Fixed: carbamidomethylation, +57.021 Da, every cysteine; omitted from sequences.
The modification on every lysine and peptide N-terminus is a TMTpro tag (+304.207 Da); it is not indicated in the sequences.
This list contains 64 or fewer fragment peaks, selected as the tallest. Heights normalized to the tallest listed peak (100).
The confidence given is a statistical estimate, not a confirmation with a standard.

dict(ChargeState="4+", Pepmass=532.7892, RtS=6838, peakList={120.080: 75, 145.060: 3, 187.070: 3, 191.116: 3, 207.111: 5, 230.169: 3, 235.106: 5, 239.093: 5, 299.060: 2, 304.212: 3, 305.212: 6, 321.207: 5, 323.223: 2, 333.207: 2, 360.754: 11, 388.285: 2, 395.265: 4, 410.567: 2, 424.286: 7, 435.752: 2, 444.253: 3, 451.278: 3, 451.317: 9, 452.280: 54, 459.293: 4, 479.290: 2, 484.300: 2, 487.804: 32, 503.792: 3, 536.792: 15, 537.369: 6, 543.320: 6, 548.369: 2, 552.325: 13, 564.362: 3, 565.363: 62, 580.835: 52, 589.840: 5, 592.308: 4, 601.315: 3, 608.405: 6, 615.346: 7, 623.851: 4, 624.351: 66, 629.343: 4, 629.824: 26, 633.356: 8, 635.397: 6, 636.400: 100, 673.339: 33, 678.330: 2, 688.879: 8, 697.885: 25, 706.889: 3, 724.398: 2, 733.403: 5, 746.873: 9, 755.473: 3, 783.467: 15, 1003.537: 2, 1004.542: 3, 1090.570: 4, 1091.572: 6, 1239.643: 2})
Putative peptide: FIAFSGEGQS(+79.97)LRK (0.99)
Error: -4.6 ppm
Bond coverage: 11 of 12
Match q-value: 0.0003
Neutral mass: 2127.128 Da
Interpreted peaks: imm. F at 120.080, SG internal at 145.060, GE internal at 187.070, FS-28 internal at 207.111, FS internal at 235.106, y2(2+) at 304.212, cleaved tag at 305.212, y3(2+) at 360.754, y4-98(2+) at 395.265, a1 at 424.286, y4(2+) at 444.253, y1 at 451.317, b1 at 452.280, y5-98(2+) at 459.293, y6-98(2+) at 487.804, y6(2+) at 536.792, a2 at 537.369, y7-98(2+) at 552.325, b2 at 565.363, y8-98(2+) at 580.835, y7-18(2+) at 592.308, y7(2+) at 601.315, a3 at 608.405, y9-98(2+) at 624.351, y8(2+) at 629.824, b3 at 636.400, y9(2+) at 673.339, y10-98(2+) at 697.885, y11-98(2+) at 733.403, y10(2+) at 746.873, a4 at 755.473, b4 at 783.467

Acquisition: Digestion enzyme: trypsin. Fragmentation type: HCD.